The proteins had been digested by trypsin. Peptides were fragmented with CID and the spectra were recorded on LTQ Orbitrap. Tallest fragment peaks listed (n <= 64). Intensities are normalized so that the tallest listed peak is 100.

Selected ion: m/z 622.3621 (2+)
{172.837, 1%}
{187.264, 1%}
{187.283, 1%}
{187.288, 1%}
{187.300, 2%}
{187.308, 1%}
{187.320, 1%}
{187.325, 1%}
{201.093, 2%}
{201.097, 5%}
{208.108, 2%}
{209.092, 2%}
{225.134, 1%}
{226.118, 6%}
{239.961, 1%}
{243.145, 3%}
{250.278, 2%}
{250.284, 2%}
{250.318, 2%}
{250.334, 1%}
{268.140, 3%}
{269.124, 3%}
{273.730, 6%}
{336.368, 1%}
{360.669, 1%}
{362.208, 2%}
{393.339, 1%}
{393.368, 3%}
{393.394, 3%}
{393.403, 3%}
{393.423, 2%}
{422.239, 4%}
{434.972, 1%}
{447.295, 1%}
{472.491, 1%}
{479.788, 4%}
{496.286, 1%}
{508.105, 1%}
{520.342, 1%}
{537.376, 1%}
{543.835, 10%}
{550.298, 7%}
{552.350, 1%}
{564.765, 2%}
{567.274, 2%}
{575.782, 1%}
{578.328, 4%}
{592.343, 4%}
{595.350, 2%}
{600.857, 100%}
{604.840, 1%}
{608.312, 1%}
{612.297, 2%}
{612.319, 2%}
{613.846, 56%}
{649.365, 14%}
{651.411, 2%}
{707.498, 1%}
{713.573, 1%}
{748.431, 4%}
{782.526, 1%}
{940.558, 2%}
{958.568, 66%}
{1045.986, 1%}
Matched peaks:
422.239 → y3+ +FQK
550.298 → y4+ +Q
649.365 → y5+ +V
748.431 → y6+ +V
958.568 → y8+ +PL
479.788 → y8++
543.835 → y9++ +K
496.286 → b4+
595.350 → b5+ +V
268.140 → b2-H2O+
269.124 → b2-NH3+
578.328 → b5-NH3+
613.846 → p-NH3++
Possible sequences:
* (carb)-NKPLVVQFQK | fairly high
Formula: C57H94N16O15; Precursor mass error: +1.0 ppm; Measured neutral mass: 1242.710 Da; Residues the ladder does not order: P3-L4, F8-K10